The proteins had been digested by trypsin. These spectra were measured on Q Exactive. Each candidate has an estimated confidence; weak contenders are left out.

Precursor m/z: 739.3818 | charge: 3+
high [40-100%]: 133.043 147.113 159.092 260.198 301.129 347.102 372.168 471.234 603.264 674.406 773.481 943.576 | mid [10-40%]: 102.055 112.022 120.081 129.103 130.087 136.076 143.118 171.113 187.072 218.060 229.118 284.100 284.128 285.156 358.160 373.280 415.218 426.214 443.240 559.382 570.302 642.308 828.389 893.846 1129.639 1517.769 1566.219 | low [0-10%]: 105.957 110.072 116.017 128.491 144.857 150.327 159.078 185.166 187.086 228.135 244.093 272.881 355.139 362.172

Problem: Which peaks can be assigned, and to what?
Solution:
147.113,y(1)
260.198,y(2)
373.280,y(3)
559.382,y(5)
674.406,y(6)
773.481,y(7)
943.576,y(9)
1129.639,y(11)
1517.769,y(14)
301.129,b(2)
372.168,b(3)
471.234,b(4)
570.302,b(5)
828.389,b(7)
129.103,y(1)-H2O
130.087,y(1)-NH3
284.100,b(2)-NH3
355.139,b(3)-NH3
443.240,a(4)
143.118,int(AV-CO)
171.113,int(AV)
187.072,int(GE)
218.060,int(C[Carbamidomethyl]G)
229.118,int(VE)
244.093,int(GEG)
285.156,int(NAV)
347.102,int(C[Carbamidomethyl]GE)
358.160,int(VEE)
415.218,int(LVDS)
102.055,imm E
133.043,imm C(cam)
159.092,imm W

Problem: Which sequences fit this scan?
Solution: {"WNAVVEEVC[Carbamidomethyl]GEGLVDSVILK": 0.99}

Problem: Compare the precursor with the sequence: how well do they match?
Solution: The deviation from the calculated m/z of 739.3804 is +1.8 ppm.